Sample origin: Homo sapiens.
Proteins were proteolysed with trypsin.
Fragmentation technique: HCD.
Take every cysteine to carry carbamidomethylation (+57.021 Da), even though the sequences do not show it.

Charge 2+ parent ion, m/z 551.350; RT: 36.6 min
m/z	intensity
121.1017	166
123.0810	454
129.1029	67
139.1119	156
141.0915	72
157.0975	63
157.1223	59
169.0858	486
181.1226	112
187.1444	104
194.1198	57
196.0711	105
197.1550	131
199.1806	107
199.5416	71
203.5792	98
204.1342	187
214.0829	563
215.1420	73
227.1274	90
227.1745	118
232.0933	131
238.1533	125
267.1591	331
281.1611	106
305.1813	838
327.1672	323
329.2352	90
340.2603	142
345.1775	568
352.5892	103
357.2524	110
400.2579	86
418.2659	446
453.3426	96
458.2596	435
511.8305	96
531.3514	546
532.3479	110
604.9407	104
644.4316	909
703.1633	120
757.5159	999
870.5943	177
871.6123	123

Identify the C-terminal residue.
K, that is, lysine.

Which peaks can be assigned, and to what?
- y(1)-H2O, 129.1029
- internal LL-CO, 199.1806
- y(2), 204.1342
- b(2)-H2O, 214.0829
- internal LL, 227.1745
- b(2), 232.0933
- y(3), 305.1813
- b(3)-H2O, 327.1672
- internal LLL, 340.2603
- b(3), 345.1775
- y(4)-H2O, 400.2579
- y(4), 418.2659
- internal LLLL, 453.3426
- b(4), 458.2596
- y(5), 531.3514
- y(6), 644.4316
- y(7), 757.5159
- y(8), 870.5943

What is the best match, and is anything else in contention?
[+43.0058]-STLLLLLTGK
Estimated probability: 0.99

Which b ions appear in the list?
b2, b3 and b4.